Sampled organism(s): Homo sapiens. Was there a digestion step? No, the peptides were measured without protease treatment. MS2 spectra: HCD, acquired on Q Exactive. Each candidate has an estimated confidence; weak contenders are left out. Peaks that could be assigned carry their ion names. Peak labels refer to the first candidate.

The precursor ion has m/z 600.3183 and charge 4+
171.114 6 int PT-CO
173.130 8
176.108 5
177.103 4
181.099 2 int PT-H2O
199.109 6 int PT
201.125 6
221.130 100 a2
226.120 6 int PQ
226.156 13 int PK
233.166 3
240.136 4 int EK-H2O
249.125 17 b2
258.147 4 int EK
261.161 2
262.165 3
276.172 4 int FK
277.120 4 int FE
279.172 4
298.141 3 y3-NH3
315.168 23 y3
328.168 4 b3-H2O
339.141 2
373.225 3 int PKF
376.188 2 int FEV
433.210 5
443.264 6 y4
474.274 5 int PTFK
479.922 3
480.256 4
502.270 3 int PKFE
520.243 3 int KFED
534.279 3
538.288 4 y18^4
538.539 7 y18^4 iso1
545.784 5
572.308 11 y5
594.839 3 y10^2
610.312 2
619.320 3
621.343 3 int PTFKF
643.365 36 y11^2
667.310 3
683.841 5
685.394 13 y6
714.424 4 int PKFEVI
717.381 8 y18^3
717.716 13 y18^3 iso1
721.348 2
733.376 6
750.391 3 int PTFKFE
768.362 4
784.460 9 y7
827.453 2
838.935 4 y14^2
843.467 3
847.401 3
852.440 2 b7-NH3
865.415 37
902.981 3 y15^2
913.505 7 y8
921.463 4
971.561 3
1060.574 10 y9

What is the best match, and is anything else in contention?
TFPTFKFEDPKFEVIEKPQA (99%)